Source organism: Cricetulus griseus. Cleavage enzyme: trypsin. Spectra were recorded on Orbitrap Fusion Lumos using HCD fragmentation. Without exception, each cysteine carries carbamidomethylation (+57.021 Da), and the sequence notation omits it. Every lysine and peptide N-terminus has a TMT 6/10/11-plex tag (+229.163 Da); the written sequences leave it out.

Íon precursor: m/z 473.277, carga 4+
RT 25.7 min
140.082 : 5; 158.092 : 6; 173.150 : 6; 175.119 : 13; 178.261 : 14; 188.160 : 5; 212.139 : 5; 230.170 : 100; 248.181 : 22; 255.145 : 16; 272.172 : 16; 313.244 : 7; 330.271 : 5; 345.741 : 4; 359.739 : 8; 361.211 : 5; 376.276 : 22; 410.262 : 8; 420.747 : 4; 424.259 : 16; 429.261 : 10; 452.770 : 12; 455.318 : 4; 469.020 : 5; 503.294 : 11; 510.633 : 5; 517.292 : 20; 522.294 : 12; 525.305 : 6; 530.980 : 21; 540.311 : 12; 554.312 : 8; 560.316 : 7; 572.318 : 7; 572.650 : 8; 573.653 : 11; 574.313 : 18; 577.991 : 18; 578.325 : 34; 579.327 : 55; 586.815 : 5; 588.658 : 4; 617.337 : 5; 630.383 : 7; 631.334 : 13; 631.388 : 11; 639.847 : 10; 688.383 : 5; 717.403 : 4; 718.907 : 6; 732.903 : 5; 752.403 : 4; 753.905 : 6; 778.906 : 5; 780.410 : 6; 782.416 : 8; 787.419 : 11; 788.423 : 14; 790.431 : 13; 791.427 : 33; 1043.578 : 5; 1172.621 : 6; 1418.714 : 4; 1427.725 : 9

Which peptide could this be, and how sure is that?
MKEGENNKPR (0.99)

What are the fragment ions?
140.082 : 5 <none>; 158.092 : 6 <y1-NH3>; 173.150 : 6 <none>; 175.119 : 13 <y1>; 178.261 : 14 <none>; 188.160 : 5 <none>; 212.139 : 5 <none>; 230.170 : 100 <intact tag>; 248.181 : 22 <none>; 255.145 : 16 <y2-NH3>; 272.172 : 16 <y2>; 313.244 : 7 <none>; 330.271 : 5 <none>; 345.741 : 4 <none>; 359.739 : 8 <b2^2>; 361.211 : 5 <b1>; 376.276 : 22 <none>; 410.262 : 8 <none>; 420.747 : 4 <y5-NH3^2>; 424.259 : 16 <b3^2>; 429.261 : 10 <y5^2>; 452.770 : 12 <b4^2>; 455.318 : 4 <none>; 469.020 : 5 <precursor-NH3^4>; 503.294 : 11 <none>; 510.633 : 5 <y9^3>; 517.292 : 20 <b5^2>; 522.294 : 12 <y7^2>; 525.305 : 6 <none>; 530.980 : 21 <none>; 540.311 : 12 <b8^3>; 554.312 : 8 <none>; 560.316 : 7 <none>; 572.318 : 7 <none>; 572.650 : 8 <none>; 573.653 : 11 <none>; 574.313 : 18 <b6^2>; 577.991 : 18 <none>; 578.325 : 34 <none>; 579.327 : 55 <none>; 586.815 : 5 <y8^2>; 588.658 : 4 <none>; 617.337 : 5 <none>; 630.383 : 7 <none>; 631.334 : 13 <b7^2>; 631.388 : 11 <none>; 639.847 : 10 <none>; 688.383 : 5 <none>; 717.403 : 4 <none>; 718.907 : 6 <none>; 732.903 : 5 <none>; 752.403 : 4 <none>; 753.905 : 6 <none>; 778.906 : 5 <none>; 780.410 : 6 <none>; 782.416 : 8 <none>; 787.419 : 11 <none>; 788.423 : 14 <none>; 790.431 : 13 <none>; 791.427 : 33 <none>; 1043.578 : 5 <y7>; 1172.621 : 6 <y8>; 1418.714 : 4 <none>; 1427.725 : 9 <none>

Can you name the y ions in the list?
y1, y2, y5, y7, y8 and y9.

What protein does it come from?
Chromobox 5 (HP1 alpha, Q6E6J6), residues 73 to 82.

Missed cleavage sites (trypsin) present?
Yes, 1: after K2.

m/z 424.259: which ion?
m/z: 424.259 | Ion: b3^2 | Description: the first 3 residues (MKE), charge 2+